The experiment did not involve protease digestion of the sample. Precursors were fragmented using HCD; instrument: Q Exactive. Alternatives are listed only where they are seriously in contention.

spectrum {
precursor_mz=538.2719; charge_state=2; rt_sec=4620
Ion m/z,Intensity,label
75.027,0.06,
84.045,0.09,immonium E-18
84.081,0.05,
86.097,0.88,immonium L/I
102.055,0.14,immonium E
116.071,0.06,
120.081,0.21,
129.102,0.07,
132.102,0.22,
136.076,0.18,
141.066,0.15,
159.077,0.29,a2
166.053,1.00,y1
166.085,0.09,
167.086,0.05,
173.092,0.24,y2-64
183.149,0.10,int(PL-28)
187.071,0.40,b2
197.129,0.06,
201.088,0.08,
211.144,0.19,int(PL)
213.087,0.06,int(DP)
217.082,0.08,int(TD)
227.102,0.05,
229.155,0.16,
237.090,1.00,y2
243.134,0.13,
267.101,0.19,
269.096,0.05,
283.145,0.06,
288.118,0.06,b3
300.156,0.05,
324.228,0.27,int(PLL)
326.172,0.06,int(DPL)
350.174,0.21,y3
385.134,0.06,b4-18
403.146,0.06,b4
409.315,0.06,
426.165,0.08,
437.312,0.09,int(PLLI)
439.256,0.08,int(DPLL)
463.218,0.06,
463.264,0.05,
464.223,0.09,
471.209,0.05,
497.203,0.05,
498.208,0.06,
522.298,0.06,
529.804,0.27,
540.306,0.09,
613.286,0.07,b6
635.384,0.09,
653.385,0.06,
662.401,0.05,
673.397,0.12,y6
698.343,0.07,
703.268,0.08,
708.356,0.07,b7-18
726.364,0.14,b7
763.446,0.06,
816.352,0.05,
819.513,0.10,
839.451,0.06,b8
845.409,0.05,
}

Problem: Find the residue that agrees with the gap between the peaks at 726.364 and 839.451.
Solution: The spacing of 113.087 matches leucine or isoleucine (L/I), whose residue mass is 113.084.

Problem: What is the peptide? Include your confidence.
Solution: GETDPLLIAM[Oxidation], near certain